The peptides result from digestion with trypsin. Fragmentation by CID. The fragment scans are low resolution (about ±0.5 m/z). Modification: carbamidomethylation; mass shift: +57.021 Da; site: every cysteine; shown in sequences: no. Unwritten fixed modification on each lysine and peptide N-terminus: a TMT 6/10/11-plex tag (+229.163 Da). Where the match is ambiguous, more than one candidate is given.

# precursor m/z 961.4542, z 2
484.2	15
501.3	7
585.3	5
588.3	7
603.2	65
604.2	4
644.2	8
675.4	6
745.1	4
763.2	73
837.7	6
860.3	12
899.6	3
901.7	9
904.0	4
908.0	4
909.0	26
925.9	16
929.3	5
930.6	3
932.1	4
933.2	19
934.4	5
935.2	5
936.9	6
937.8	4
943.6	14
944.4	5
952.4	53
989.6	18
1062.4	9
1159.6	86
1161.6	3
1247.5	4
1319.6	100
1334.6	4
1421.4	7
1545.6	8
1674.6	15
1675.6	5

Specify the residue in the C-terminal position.
Threonine (T).

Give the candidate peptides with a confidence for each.
GTLSSGQEGLCPEEQT - firm, 99%

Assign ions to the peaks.
b11 at 1319.6, b10 at 1159.6, y6 at 763.2, y5 at 603.2, p-H2O^2 at 952.4, y8 at 933.2, b8 at 989.6, b14 at 1674.6, b3-NH3 at 484.2, b7 at 860.3, y9 at 1062.4, b13 at 1545.6, y13 at 1421.4, b4 at 588.3, b3 at 501.3, b5 at 675.4, y5-H2O at 585.3, b14 M+1 at 1675.6, y12 at 1334.6, y5 M+1 at 604.2, y11 at 1247.5, y6-H2O at 745.1

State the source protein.
DCN1-like protein 3 (Dcun1d3, Q8K0V2), residues 289 to 304.

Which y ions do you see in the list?
y5, y6, y8, y9, y11, y12 and y13.

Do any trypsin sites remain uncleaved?
Count: 0.

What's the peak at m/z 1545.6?
At m/z 1545.6 the ion is b13, which denotes the first 13 residues (GTLSSGQEGLCPE), charge 1+.